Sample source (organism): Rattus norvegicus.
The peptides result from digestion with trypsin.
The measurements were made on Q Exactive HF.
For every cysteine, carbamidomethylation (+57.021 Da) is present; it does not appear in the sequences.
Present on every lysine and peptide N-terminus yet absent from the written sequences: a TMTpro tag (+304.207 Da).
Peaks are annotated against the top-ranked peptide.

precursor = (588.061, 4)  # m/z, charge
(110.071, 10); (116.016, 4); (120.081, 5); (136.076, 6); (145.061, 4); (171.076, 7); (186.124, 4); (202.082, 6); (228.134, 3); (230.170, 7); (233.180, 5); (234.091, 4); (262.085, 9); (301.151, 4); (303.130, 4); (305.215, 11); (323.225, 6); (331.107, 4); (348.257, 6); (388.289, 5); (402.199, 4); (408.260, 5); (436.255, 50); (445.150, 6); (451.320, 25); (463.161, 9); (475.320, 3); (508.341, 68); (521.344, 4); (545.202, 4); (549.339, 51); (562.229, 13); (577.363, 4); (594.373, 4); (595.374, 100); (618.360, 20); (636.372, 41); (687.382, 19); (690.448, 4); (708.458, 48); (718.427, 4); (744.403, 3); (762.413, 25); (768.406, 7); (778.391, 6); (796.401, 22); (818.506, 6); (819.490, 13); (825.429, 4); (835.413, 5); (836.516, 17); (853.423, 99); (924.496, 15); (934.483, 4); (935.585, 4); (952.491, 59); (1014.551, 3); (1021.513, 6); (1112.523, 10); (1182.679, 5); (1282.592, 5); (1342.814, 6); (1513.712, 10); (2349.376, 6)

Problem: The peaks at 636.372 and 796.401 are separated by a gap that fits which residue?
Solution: The step is 160.029; cysteine (C) with carbamidomethylation has residue mass 160.031 and matches it.

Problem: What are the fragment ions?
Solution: {"internal SG": 145.06, "internal SN": 202.08, "internal VQ": 228.13, "internal CT-CO": 234.09, "internal CT": 262.09, "internal SNV": 301.15, "internal TSN": 303.13, "cleaved tag": 305.22, "internal TSNV": 402.20, "a1": 408.26, "b1": 436.26, "y1": 451.32, "internal CTSN": 463.16, "y2": 508.34, "a2": 521.34, "b2": 549.34, "y3-H2O": 577.36, "y3": 595.37, "b3-H2O": 618.36, "b3": 636.37, "y4-H2O": 690.45, "y4": 708.46, "y12-H2O++": 768.41, "b4-H2O": 778.39, "b4": 796.40, "y5-H2O": 818.51, "y5-NH3": 819.49, "a5": 825.43, "b5-H2O": 835.41, "y5": 836.52, "b5": 853.42, "a6": 924.50, "b6-H2O": 934.48, "y6": 935.59, "b6": 952.49, "b7": 1112.52, "b9-H2O": 1282.59, "b11": 1513.71}

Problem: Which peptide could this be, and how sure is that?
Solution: MLSCGVCTSNVQLSGK
Posterior probability: 99%

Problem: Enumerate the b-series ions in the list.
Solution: b1, b2, b3, b4, b5, b6, b7 and b11.